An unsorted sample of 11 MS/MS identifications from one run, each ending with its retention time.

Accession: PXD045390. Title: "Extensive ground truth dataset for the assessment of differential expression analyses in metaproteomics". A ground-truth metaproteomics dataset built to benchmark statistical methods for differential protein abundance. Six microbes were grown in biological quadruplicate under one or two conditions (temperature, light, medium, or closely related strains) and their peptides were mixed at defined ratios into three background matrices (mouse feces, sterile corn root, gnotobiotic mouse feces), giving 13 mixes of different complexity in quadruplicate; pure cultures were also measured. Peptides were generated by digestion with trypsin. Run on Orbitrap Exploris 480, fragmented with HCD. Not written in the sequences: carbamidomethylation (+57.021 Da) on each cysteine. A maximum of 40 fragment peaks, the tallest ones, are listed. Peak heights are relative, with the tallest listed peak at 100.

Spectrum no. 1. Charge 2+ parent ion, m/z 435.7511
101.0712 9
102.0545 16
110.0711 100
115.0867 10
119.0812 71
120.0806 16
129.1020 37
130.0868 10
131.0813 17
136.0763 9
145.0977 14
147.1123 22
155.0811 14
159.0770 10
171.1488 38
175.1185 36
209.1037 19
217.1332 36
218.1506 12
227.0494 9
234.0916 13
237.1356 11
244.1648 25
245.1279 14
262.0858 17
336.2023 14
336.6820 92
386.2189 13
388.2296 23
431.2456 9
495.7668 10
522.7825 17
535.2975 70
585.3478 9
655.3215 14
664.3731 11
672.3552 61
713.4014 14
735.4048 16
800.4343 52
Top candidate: VVHFVNR
P(correct): 98%
Ions assigned: 110.0711 [immonium H] | 336.6820 [y5++] | 535.2975 [y4] | 672.3552 [y5] | 171.1488 [a2] | 175.1185 [y1] | 388.2296 [y3] | 120.0806 [immonium F] | 336.2023 [b3] | 386.2189 [y6++] | 237.1356 [int(VH)]
Retention time: 39.0 min

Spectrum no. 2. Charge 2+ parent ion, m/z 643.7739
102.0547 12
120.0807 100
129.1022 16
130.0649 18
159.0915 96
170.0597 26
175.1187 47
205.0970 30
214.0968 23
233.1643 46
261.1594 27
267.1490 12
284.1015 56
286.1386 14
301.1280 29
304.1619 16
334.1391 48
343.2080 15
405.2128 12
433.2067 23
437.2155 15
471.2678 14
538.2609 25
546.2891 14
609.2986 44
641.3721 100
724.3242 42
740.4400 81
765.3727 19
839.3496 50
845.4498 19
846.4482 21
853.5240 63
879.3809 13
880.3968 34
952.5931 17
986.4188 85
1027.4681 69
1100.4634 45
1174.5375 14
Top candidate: WNFDDATFDR
P(correct): 99%
Ions assigned: 120.0807 [immonium F] | 159.0915 [immonium W] | 986.4188 [y8] | 284.1015 [b2-NH3] | 839.3496 [y7] | 175.1187 [y1] | 1100.4634 [y9] | 609.2986 [y5] | 724.3242 [y6] | 301.1280 [b2] | 538.2609 [y4] | 437.2155 [y3]
Further peaks fit a co-eluting peptide: FGEVLVGIQPAR (2+, m/z 643.37): 205.0970 [b2] | 334.1391 [b3] | 343.2080 [y3] | 433.2067 [b4] | 471.2678 [y4] | 546.2891 [b5] | 641.3721 [y6] | 740.4400 [y7] | 853.5240 [y8] | 952.5931 [y9]
Retention time: 93.2 min

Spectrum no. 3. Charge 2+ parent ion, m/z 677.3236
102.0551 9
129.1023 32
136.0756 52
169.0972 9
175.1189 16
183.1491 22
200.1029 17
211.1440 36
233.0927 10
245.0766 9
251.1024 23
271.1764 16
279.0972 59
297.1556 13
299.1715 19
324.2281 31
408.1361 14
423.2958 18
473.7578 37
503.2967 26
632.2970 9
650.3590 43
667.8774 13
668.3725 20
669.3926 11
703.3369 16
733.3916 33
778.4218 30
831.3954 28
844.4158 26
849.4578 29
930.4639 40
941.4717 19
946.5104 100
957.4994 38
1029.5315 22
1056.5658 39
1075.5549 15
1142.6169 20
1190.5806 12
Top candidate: YDEPAQFSLQR
P(correct): 99%
Ions assigned: 946.5104 [y8] | 279.0972 [b2] | 136.0756 [immonium Y] | 650.3590 [y5] | 473.7578 [y8++] | 778.4218 [y6] | 849.4578 [y7] | 503.2967 [y4] | 251.1024 [a2] | 175.1189 [y1] | 1075.5549 [y9] | 408.1361 [b3] | 297.1556 [int(PAQ)] | 1190.5806 [y10] | 245.0766 [int(DE)] | 102.0551 [immonium E] | 169.0972 [int(PA)]
Further peaks fit a co-eluting peptide: AAGVVIDDAAVTPR (2+, m/z 677.87): 200.1029 [b3] | 299.1715 [b4] | 844.4158 [y8] | 957.4994 [y9] | 1056.5658 [y10]
Retention time: 73.6 min

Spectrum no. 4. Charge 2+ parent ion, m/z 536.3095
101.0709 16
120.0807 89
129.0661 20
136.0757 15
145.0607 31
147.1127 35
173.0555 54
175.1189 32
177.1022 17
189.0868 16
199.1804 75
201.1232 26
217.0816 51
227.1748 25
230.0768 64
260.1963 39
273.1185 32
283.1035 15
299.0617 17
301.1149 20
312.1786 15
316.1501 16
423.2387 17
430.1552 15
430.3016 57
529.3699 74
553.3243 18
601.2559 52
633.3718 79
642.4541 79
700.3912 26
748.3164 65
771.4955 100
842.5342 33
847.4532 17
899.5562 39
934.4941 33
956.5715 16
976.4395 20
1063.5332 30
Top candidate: DGGAEIVGLLK
P(correct): 90%
Ions assigned: 771.4955 [y7] | 642.4541 [y6] | 529.3699 [y5] | 230.0768 [b3] | 430.3016 [y4] | 173.0555 [b2] | 260.1963 [y2] | 899.5562 [y9] | 147.1127 [y1] | 842.5342 [y8] | 273.1185 [a4] | 145.0607 [a2] | 129.0661 [int(GA)] | 301.1149 [b4] | 101.0709 [int(GA-CO)] | 956.5715 [y10] | 283.1035 [b4-H2O] | 430.1552 [b5]
Further peaks fit a co-eluting peptide: ILSEVESFFQIHR (3+, m/z 535.62): 175.1189 [y1] | 227.1748 [b2] | 312.1786 [y2] | 700.3912 [y5] | 847.4532 [y6] | 934.4941 [y7] | 1063.5332 [y8]
Retention time: 108.5 min

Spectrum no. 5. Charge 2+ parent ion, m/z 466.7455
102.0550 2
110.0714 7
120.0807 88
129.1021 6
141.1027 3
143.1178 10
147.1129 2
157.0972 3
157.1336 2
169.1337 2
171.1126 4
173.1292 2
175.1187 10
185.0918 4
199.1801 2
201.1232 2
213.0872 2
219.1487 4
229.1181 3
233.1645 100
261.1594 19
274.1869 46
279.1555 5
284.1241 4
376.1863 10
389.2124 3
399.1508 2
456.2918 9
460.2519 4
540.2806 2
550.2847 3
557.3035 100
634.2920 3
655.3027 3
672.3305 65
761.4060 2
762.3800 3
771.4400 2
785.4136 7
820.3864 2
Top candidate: FIDPADVR
P(correct): 99%
Ions assigned: 557.3035 [y5] | 233.1645 [a2] | 120.0807 [immonium F] | 672.3305 [y6] | 274.1869 [y2] | 261.1594 [b2] | 175.1187 [y1] | 376.1863 [b3] | 785.4136 [y7] | 279.1555 [y5++] | 185.0918 [int(DP-CO)] | 460.2519 [y4] | 284.1241 [int(DPA)] | 229.1181 [int(ID)] | 655.3027 [y6-NH3] | 389.2124 [y3] | 201.1232 [int(ID-CO)] | 540.2806 [y5-NH3] | 213.0872 [int(DP)] | 399.1508 [int(DPAD)]
Retention time: 68.1 min

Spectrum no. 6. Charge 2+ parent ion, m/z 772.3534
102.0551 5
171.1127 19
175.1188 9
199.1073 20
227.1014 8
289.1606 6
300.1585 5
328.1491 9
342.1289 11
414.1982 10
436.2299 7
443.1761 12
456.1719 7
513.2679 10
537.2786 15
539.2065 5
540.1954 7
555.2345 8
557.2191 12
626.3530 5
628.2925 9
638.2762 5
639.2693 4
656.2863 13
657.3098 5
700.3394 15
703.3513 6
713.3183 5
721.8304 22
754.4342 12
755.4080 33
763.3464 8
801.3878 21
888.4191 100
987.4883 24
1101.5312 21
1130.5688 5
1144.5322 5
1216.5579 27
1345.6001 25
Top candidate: TPEDNVSTYTFNR
P(correct): 99%
Ions assigned: 888.4191 [y7] | 1216.5579 [y10] | 1345.6001 [y11] | 987.4883 [y8] | 721.8304 [y12++] | 801.3878 [y6] | 1101.5312 [y9] | 199.1073 [b2] | 171.1127 [a2] | 700.3394 [y5] | 537.2786 [y4] | 656.2863 [b6] | 443.1761 [b4] | 557.2191 [b5] | 342.1289 [int(PED)] | 175.1188 [y1] | 328.1491 [b3] | 628.2925 [a6] | 227.1014 [int(PE)] | 763.3464 [p-H2O++] | 436.2299 [y3] | 540.1954 [b5-NH3] | 456.1719 [int(PEDN)] | 289.1606 [y2] | 102.0551 [immonium E] | 300.1585 [a3] | 713.3183 [y12-NH3++] | 638.2762 [b6-H2O] | 539.2065 [b5-H2O]
Retention time: 67.4 min

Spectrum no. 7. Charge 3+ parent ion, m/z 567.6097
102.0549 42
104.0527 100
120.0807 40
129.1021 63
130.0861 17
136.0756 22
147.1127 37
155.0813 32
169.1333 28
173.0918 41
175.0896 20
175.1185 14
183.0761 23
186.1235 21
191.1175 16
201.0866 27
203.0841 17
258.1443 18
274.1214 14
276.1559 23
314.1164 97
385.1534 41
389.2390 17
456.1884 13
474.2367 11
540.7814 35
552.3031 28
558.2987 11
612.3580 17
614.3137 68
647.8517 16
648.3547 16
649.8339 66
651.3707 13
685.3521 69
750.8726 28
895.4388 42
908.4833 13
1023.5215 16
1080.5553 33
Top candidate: EAMAAFGKDEVYLEK
P(correct): 99%
Ions assigned: 104.0527 [immonium M] | 314.1164 [b3-H2O] | 685.3521 [y12++] | 614.3137 [y10++] | 649.8339 [y11++] | 129.1021 [y1-H2O] | 102.0549 [a1] | 895.4388 [y7] | 173.0918 [a2] | 385.1534 [b4-H2O] | 120.0807 [immonium F] | 147.1127 [y1] | 540.7814 [y9++] | 1080.5553 [y9] | 750.8726 [y13++] | 552.3031 [y4] | 201.0866 [b2] | 276.1559 [y2] | 183.0761 [b2-H2O] | 136.0756 [immonium Y] | 186.1235 [int(GK)] | 175.0896 [int(AM-CO)] | 258.1443 [y2-H2O] | 130.0861 [y1-NH3] | 203.0841 [int(AM)] | 389.2390 [y3] | 274.1214 [int(AMA)] | 456.1884 [b5-H2O] | 651.3707 [y5]
Retention time: 75.2 min

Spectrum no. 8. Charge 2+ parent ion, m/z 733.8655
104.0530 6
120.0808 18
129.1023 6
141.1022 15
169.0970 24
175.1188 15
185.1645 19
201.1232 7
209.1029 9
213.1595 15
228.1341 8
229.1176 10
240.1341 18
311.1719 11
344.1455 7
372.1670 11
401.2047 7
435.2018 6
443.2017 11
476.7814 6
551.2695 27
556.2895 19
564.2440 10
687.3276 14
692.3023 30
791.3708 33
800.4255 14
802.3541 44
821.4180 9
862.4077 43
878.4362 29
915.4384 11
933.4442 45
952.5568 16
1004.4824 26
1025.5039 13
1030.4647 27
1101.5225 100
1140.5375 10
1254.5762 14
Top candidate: VLNDFGSPSIFDR
P(correct): 99%
Ions assigned: 878.4362 [y8] | 185.1645 [a2] | 120.0808 [immonium F] | 175.1188 [y1] | 213.1595 [b2] | 1254.5762 [y11] | 1025.5039 [y9] | 1140.5375 [y10] | 821.4180 [y7]
Further peaks fit a co-eluting peptide: AHYALMDIDAPAAAVQEMER (3+, m/z 734.68): 209.1029 [b2] | 372.1670 [b3] | 435.2018 [y3] | 443.2017 [b4] | 556.2895 [b5] | 564.2440 [y4] | 687.3276 [b6] | 692.3023 [y5] | 791.3708 [y6] | 802.3541 [b7] | 862.4077 [y7] | 915.4384 [b8] | 933.4442 [y8] | 1004.4824 [y9] | 1030.4647 [b9]
Retention time: 104.9 min

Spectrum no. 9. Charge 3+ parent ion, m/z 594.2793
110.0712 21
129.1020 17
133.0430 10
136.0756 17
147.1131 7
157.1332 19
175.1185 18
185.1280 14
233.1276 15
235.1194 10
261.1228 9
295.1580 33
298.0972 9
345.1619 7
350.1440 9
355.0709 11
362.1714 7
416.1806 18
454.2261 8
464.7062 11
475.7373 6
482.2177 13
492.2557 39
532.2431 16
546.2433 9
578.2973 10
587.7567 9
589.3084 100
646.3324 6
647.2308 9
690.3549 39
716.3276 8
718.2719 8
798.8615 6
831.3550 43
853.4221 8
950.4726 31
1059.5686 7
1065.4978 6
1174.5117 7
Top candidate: LACHPHDPYTPPGYR
P(correct): 99%
Ions assigned: 589.3084 [y5] | 831.3550 [b7] | 690.3549 [y6] | 492.2557 [y4] | 295.1580 [y5++] | 950.4726 [y8] | 110.0712 [immonium H] | 157.1332 [a2] | 175.1185 [y1] | 416.1806 [b7++] | 136.0756 [immonium Y] | 233.1276 [int(PY-CO)] | 185.1280 [b2] | 482.2177 [b4] | 464.7062 [b8++] | 235.1194 [int(HP)] | 133.0430 [immonium C(cam)] | 546.2433 [b9++] | 298.0972 [int(CH)] | 261.1228 [int(PY)] | 350.1440 [int(PHD)] | 587.7567 [b10-H2O++] | 716.3276 [b6] | 853.4221 [y7] | 345.1619 [b3] | 362.1714 [int(PYT)] | 1174.5117 [b10-H2O] | 475.7373 [y8++] | 1065.4978 [y9]
Retention time: 47.3 min

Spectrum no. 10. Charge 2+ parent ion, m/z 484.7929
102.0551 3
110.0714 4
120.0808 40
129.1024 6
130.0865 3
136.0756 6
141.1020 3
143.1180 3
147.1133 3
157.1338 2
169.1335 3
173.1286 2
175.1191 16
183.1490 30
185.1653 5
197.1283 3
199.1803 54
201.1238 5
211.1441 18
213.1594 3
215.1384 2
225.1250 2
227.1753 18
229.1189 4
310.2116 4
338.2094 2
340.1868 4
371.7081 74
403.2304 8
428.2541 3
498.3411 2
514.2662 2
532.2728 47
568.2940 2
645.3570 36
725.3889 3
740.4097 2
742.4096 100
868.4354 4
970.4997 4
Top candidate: LLPLEIDR
P(correct): 98%
Ions assigned: 742.4096 [y6] | 371.7081 [y6++] | 199.1803 [a2] | 532.2728 [y4] | 645.3570 [y5] | 183.1490 [int(LP-CO)] | 211.1441 [int(LP)] | 227.1753 [b2] | 175.1191 [y1] | 403.2304 [y3] | 201.1238 [int(ID-CO)] | 340.1868 [int(PLE)] | 229.1189 [int(ID)] | 102.0551 [immonium E] | 428.2541 [y7++] | 725.3889 [y6-NH3] | 568.2940 [int(PLEID)] | 514.2662 [y4-H2O]
Retention time: 88.8 min

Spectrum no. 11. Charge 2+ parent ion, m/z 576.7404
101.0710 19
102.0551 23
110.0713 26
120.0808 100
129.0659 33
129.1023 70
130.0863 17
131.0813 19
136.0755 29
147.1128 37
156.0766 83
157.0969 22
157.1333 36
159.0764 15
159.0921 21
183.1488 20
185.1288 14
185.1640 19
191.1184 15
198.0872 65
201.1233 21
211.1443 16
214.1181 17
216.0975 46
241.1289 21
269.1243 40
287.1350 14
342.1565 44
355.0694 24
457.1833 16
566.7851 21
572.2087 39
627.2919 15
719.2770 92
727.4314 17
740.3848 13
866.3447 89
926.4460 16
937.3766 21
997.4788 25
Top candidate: AGSAFFDDWH
P(correct): 99%
Ions assigned: 120.0808 [immonium F] | 719.2770 [y5] | 866.3447 [y6] | 156.0766 [y1] | 198.0872 [b3-H2O] | 216.0975 [b3] | 342.1565 [y2] | 269.1243 [b4-H2O] | 572.2087 [y4] | 129.0659 [b2] | 110.0713 [immonium H] | 937.3766 [y7] | 159.0921 [immonium W] | 131.0813 [int(SA-CO)] | 101.0710 [a2] | 457.1833 [y3] | 159.0764 [int(SA)] | 287.1350 [b4]
Retention time: 94.1 min